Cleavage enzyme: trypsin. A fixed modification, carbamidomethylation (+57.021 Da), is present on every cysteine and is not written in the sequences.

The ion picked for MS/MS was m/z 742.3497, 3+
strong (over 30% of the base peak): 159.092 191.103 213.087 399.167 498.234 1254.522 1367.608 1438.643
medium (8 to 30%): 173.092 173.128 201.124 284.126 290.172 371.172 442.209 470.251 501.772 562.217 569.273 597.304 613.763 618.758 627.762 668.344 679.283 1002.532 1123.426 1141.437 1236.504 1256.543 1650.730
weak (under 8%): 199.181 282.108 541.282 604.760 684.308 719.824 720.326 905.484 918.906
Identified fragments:
mz,ion
191.103,y2 +TA
290.172,y3 +V
679.283,b6
1141.437,b11
1254.522,b12 +L
627.762,b12^2
1367.608,b13 +I
684.308,b13^2
1438.643,b14 +A
719.824,b14^2
1650.730,b16 +PD
918.906,b17^2 +W
173.092,y2-H2O
1123.426,b11-H2O
562.217,b11-H2O^2
1236.504,b12-H2O
618.758,b12-H2O^2
173.128,SL-CO internal
201.124,SL internal
213.087,PD internal
284.126,APD internal
399.167,PDW internal
498.234,PDWV internal
597.304,PDWVV internal
159.092,W immonium
720.326,b14^2 isotope
Peptide call: SGSFYHTCGGSLIAPDWVVTA
Confidence: 0.90
Other possibilities: none close
Modified residues: only the fixed ones
Chemical formula: C100H145N25O31S
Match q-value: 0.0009
Precursor neutral mass: 2224.027 Da
Termini: one end was not made by the enzyme
Residues the ladder does not order: S1-H6, T7-S11, P15-D16, T20-A21